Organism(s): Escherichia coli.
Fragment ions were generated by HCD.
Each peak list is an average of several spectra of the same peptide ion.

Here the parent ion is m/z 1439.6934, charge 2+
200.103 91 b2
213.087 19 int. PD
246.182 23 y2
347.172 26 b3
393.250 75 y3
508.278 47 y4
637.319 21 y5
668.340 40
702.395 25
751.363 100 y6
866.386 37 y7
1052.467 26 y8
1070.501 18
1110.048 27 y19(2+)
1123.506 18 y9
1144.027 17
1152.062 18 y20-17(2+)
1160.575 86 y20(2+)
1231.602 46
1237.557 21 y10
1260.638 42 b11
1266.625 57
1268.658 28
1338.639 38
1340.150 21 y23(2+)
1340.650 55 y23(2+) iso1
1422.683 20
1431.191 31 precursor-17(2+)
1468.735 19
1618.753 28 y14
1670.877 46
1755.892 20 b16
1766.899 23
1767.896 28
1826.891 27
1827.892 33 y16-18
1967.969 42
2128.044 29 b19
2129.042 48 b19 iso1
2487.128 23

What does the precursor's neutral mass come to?
The neutral mass is 2877.372 Da, from (m/z − 1.00728) × 2.

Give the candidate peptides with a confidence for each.
AQFPDTPYIARPGNINAWDNEDFVK
Posterior probability: 99%

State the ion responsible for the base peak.
The signal at m/z 751.363 is annotated y6: the last 6 residues (NEDFVK), charge 1+.

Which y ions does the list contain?
y2, y3, y4, y5, y6, y7, y8, y9, y10, y14, y19, y20 and y23.

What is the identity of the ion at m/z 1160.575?
Ion: y20(2+). m/z: 1160.575. Corresponds to the last 20 residues (TPYIARPGNINAWDNEDFVK), charge 2+.

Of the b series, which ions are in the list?
b2, b3, b11, b16 and b19.